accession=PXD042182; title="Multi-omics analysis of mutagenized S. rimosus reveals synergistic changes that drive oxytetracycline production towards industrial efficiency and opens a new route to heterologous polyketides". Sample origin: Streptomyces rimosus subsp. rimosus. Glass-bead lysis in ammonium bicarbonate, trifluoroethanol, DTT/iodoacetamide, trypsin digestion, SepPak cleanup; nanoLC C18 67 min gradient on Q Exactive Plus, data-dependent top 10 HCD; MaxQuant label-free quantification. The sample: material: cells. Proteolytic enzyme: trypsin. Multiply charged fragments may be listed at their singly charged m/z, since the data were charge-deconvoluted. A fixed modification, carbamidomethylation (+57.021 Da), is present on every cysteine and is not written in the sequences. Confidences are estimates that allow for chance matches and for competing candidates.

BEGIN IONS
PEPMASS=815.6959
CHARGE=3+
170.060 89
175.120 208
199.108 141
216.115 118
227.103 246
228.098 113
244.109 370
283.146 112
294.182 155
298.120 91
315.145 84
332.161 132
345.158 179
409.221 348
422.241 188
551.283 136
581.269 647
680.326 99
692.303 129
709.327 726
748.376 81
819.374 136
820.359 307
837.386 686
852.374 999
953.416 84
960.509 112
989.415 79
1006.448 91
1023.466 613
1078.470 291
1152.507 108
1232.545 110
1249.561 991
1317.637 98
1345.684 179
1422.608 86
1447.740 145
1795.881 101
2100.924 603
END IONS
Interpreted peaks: 175.12 y(1); 409.22 y(3); 581.27 y(5); 709.33 y(6); 837.39 y(7); 1023.47 y(8); 1152.51 y(9); 1249.56 y(10); 2100.92 y(18); 244.11 b(2); 345.16 b(3); 1422.61 b(13); 692.30 y(6)-NH3; 819.37 y(7)-H2O; 820.36 y(7)-NH3; 1232.55 y(10)-NH3; 748.38 b(7)-H2O; 216.12 a(2); 199.11 internal TP; 227.10 internal PE; 294.18 internal PPV; 315.15 internal WQ; 422.24 internal PPVQ; 551.28 internal PPVQE; 680.33 internal PPVQEE
Top candidate: GWTPPVQEEGDPEWQQGDSFR, probability 99%
Mods: none
Chemical formula: C108H149N29O37
Monoisotopic mass: 2444.0669 Da
Error: -0.4 ppm
Matched intensity: 73%
Bond coverage: 10 of 20
From protein: DNA-directed RNA polymerase subunit beta' (rpoC, A0ABY3Z3N9)
Organism: Streptomyces rimosus
Stretches of unproven order: G1-W2, P4-D11, G17-D18, S19-F20